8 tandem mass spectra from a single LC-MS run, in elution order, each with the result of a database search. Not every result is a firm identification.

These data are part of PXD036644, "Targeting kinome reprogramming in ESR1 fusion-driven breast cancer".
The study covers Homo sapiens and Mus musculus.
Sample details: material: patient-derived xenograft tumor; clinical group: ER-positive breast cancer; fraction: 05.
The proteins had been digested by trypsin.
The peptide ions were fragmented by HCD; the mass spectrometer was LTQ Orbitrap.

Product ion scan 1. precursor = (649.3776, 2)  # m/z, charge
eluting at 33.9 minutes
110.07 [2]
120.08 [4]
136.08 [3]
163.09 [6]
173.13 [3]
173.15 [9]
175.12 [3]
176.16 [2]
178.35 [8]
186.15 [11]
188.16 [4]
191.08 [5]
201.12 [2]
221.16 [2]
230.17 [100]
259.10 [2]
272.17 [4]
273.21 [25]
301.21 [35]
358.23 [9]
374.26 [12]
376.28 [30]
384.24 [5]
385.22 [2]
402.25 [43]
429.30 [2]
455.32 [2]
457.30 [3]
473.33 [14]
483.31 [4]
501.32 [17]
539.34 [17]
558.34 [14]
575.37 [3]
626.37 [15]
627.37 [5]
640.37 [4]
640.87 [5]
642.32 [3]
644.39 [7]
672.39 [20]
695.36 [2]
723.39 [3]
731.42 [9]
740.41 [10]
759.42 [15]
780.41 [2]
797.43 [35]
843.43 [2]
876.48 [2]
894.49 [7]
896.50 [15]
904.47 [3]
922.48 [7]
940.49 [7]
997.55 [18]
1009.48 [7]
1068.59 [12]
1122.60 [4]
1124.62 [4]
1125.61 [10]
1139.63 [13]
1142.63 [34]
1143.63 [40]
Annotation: y1 = 376.28, y2 = 539.34, y3 = 626.37, y4 = 740.41, y5 = 797.43, y6 = 896.50, y7 = 997.55, b1 = 301.21, b2 = 402.25, b3 = 501.32, b4 = 558.34, b5 = 672.39, b6 = 759.42, b7 = 922.48, y4-17 = 723.39, y5-17 = 780.41, b2-18 = 384.24, b3-18 = 483.31, b7-18 = 904.47, a1 = 273.21, a2 = 374.26, a3 = 473.33, a5 = 644.39, a6 = 731.42, a7 = 894.49, parent-18^2 = 640.37, parent-17^2 = 640.87, int TV-28 = 173.13, int TV = 201.12, int GNS = 259.10, imm. Y = 136.08, intact tag = 230.17
Proposed peptide: [+229.1629]-ATVGNSYK[+229.1629]
ID confidence: very strong
Runners-up: nothing close

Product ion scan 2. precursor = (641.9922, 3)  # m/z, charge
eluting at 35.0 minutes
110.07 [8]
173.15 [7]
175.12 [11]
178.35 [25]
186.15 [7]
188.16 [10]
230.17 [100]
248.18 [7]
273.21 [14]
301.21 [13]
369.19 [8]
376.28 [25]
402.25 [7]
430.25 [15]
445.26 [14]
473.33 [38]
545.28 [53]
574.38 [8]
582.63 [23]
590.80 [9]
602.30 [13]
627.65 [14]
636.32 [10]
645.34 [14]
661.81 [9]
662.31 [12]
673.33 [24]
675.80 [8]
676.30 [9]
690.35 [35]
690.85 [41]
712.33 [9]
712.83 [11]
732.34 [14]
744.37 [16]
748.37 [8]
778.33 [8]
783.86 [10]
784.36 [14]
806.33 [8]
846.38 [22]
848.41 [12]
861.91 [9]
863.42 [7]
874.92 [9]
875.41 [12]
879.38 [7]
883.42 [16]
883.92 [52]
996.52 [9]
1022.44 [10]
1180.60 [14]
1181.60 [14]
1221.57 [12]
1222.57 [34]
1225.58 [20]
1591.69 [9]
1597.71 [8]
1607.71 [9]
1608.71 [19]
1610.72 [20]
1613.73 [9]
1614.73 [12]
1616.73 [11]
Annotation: y1 = 376.28, y2 = 473.33, y3 = 574.38, y7 = 996.52, y9 = 1180.60, y9^2 = 590.80, y12^2 = 690.35, b1 = 301.21, b2 = 430.25, b3 = 545.28, b4 = 602.30, b5 = 673.33, b6 = 744.37, a1 = 273.21, a2 = 402.25, a5 = 645.34, parent-17^3 = 636.32, intact tag = 230.17, y12^2+i = 690.85, y9+i = 1181.60
Proposed peptide: [+229.1629]-AEDGAAPSPSSETPK[+229.1629] + a sodium ion in place of a proton (+21.982 Da) (site open)
ID confidence: strong
Runners-up: nothing close

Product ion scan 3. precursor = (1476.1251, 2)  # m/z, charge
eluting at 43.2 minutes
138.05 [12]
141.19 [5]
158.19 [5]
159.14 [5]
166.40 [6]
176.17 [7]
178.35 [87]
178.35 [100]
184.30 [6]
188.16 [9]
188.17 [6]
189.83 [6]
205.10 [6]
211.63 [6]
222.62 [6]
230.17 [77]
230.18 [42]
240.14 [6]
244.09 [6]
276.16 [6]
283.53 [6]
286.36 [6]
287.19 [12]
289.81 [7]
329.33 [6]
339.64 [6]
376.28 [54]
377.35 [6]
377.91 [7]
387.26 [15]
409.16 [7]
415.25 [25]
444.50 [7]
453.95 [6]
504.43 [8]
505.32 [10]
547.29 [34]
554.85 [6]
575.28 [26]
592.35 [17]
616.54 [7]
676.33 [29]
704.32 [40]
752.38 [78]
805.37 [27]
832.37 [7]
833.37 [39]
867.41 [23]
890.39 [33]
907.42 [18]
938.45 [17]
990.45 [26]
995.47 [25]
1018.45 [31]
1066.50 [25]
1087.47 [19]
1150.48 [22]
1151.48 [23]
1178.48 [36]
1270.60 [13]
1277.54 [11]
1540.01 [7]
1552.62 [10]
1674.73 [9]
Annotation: y1 = 376.28, y2 = 505.32, y3 = 592.35, y4 = 752.38, y5 = 867.41, y6 = 938.45, y7 = 995.47, y8 = 1066.50, y10 = 1270.60, b1 = 287.19, b2 = 415.25, b3 = 575.28, b4 = 704.32, b5 = 833.37, b6 = 890.39, b7 = 1018.45, b8 = 1178.48, b9 = 1277.54, a2 = 387.26, a3 = 547.29, a4 = 676.33, a5 = 805.37, a7 = 990.45, a8 = 1150.48, int GF = 205.10, int NE = 244.09, intact tag = 230.17, a8+i = 1151.48
Proposed peptide: [+229.1629]-GQC[+57.0215]EEGQC[+57.0215]VC[+57.0215]NEGFAGADC[+57.0215]SEK[+229.1629] as its M+1 isotope
ID confidence: strong
Runners-up: [+229.1629]-GQC[+57.0215]EEGQC[+57.0215]VC[+57.0215]N[+0.9840]EGFAGADC[+57.0215]SEK[+229.1629] (very weak)

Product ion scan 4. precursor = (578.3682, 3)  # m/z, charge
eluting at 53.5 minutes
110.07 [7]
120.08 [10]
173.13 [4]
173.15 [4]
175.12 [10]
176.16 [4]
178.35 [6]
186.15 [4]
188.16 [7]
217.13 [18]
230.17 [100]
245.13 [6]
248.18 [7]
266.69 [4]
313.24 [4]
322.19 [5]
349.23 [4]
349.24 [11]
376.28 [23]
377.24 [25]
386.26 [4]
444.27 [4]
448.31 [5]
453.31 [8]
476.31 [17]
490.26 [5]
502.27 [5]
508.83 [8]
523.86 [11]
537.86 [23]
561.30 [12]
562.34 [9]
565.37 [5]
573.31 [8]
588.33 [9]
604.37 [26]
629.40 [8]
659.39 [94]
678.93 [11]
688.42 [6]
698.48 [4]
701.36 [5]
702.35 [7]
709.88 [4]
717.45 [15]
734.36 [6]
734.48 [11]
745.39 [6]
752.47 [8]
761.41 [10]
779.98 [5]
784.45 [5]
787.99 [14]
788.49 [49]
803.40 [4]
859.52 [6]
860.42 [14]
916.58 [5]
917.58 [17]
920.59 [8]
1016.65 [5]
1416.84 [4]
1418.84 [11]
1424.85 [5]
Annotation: y1 = 376.28, y3 = 562.34, y4 = 659.39, y5 = 1016.65, y5^2 = 508.83, y6^2 = 565.37, y7^2 = 629.40, y8^2 = 678.93, b1 = 377.24, b2 = 476.31, b3 = 604.37, b4 = 717.45, b5^2 = 537.86, a1 = 349.24, a2 = 448.31, int VQLK[+229.1629] = 698.48, imm. F = 120.08, intact tag = 230.17
Proposed peptide: [+229.1629]-FVQLK[+229.1629]PGEK[+229.1629]
ID confidence: very strong
Runners-up: nothing close

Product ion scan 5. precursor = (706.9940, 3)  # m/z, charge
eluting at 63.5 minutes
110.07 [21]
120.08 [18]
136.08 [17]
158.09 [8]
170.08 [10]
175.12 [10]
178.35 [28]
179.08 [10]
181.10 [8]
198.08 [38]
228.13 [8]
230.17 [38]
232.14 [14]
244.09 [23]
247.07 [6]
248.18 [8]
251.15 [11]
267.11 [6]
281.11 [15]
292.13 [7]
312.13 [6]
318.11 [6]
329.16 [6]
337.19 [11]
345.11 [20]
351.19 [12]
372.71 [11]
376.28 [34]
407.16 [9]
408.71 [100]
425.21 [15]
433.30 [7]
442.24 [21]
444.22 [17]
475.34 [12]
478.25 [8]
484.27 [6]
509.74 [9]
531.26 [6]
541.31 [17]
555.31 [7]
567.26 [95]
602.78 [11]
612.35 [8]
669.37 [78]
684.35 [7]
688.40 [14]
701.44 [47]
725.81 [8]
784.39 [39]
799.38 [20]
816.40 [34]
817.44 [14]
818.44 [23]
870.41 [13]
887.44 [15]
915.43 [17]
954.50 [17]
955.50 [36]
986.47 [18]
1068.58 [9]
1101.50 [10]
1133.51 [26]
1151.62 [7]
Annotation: y1 = 175.12, y2 = 232.14, y3 = 329.16, y4 = 442.24, y5 = 541.31, y6 = 612.35, y7 = 669.37, y8 = 784.39, y9 = 915.43, y10 = 986.47, y11 = 1101.50, b2^2 = 251.15, b4^2 = 351.19, b5 = 816.40, b5^2 = 408.71, b6 = 887.44, b6^2 = 444.22, b7^2 = 509.74, b8 = 1133.51, b8^2 = 567.26, b9^2 = 602.78, b11^2 = 725.81, y1-17 = 158.09, y3-17 = 312.13, y4-17 = 425.21, b2-17 = 484.27, b3-17 = 555.31, b4-17 = 684.35, b5-17 = 799.38, b6-17 = 870.41, int GAV = 228.13, int DGA = 244.09, int MD = 247.07, int DAM = 318.11, intact tag = 230.17
Proposed peptide: [+229.1629]-RDAEDAMDAMDGAVLD[-18.0106]GR
ID confidence: strong
Runners-up: nothing close

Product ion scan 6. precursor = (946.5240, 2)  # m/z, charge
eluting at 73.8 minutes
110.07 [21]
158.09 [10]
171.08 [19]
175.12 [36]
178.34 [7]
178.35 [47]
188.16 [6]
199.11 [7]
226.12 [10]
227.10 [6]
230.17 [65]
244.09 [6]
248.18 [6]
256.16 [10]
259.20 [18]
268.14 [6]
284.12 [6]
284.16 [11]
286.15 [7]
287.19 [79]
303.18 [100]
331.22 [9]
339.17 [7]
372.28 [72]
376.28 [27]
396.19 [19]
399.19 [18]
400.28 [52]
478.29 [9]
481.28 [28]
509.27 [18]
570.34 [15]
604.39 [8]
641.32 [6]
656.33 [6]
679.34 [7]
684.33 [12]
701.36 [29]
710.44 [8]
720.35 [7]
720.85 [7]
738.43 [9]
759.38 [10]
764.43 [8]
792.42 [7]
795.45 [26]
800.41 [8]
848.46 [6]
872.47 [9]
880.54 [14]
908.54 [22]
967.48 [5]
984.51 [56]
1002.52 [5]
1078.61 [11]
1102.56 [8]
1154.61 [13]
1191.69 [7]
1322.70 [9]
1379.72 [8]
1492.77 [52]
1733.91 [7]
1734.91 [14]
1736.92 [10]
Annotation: y1 = 175.12, y3 = 303.18, y7 = 701.36, y10 = 984.51, y12 = 1154.61, y14 = 1322.70, y15 = 1379.72, y16 = 1492.77, b1 = 287.19, b2 = 400.28, b4 = 570.34, b6 = 738.43, b7 = 795.45, b8 = 908.54, b10 = 1078.61, b11 = 1191.69, y1-17 = 158.09, y3-17 = 286.15, y7-17 = 684.33, y10-17 = 967.48, a1 = 259.20, a2 = 372.28, a6 = 710.44, a8 = 880.54, int P[+15.9949]G = 171.08, int GPA = 226.12, int DGA = 244.09, int LP[+15.9949]G = 284.16, int P[+15.9949]GPA = 339.17, int P[+15.9949]GPAG = 396.19, int P[+15.9949]GID = 399.19, int P[+15.9949]GPAGL = 509.27, intact tag = 230.17
Proposed peptide: [+229.1629]-GLP[+15.9949]GPAGLP[+15.9949]GIP[+15.9949]GIDGAR
ID confidence: moderate
Runners-up: nothing close

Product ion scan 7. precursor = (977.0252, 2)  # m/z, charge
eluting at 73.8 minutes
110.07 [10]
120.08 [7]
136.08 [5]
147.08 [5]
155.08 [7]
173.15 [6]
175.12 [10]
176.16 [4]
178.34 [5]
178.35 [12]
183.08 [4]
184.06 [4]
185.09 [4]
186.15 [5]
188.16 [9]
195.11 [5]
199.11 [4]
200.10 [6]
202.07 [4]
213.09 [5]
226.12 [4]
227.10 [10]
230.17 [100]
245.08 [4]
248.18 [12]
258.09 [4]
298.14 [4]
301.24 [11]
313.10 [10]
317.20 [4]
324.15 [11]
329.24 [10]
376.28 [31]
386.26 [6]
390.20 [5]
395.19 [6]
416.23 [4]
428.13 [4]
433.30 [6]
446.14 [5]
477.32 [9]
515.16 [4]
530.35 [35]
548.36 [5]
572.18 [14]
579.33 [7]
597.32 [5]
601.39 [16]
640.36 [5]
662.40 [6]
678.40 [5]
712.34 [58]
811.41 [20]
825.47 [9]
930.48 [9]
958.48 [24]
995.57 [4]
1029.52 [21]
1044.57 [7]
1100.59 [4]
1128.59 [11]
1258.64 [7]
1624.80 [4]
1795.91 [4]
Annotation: y1 = 376.28, y2 = 477.32, y3 = 548.36, y4 = 662.40, y5 = 825.47, y7 = 995.57, b1 = 329.24, b4 = 597.32, b5 = 712.34, b6 = 811.41, b7 = 958.48, b8 = 1029.52, b9 = 1128.59, y3-18 = 530.35, a1 = 301.24, a7 = 930.48, a9 = 1100.59, imm. F = 120.08, imm. Y = 136.08, intact tag = 230.17
Proposed peptide: [+229.1629]-VD[-18.0106]GNDVFAVYNATK[+229.1629]
ID confidence: strong
Runners-up: nothing close

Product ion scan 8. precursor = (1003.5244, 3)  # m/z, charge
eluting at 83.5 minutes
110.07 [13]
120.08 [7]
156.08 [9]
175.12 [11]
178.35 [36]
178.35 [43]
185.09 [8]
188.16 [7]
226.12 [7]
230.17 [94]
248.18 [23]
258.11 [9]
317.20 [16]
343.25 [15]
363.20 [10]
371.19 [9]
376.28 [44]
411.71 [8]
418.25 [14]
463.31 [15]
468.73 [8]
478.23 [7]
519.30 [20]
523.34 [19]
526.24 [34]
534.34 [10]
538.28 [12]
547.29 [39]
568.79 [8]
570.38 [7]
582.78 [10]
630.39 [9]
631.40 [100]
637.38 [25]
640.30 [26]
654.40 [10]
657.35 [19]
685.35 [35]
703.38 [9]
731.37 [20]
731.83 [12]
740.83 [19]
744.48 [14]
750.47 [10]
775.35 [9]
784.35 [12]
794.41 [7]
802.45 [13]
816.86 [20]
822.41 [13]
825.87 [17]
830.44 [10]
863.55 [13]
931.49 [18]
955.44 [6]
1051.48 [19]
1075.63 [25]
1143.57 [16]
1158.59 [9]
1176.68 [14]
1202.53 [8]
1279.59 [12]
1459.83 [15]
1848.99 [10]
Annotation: y1 = 376.28, y2 = 463.31, y3 = 534.34, y4 = 631.40, y5 = 744.48, b4 = 538.28, b5 = 685.35, b6 = 822.41, b6^2 = 411.71, b7^2 = 468.73, b8 = 1051.48, b8^2 = 526.24, b9^2 = 582.78, b10 = 1279.59, b10^2 = 640.30, b12^2 = 740.83, b13^2 = 784.35, b16^2 = 955.44, b12-18^2 = 731.83, b13-18^2 = 775.35, b14-18^2 = 825.87, a5 = 657.35, a6 = 794.41, int IQE = 371.19, imm. H = 110.07, imm. F = 120.08, intact tag = 230.17
Proposed peptide: [+229.1629]-N[-17.0265]GPGFHNDIDSNSTIQEILIPASK[+229.1629]
ID confidence: moderate
Runners-up: nothing close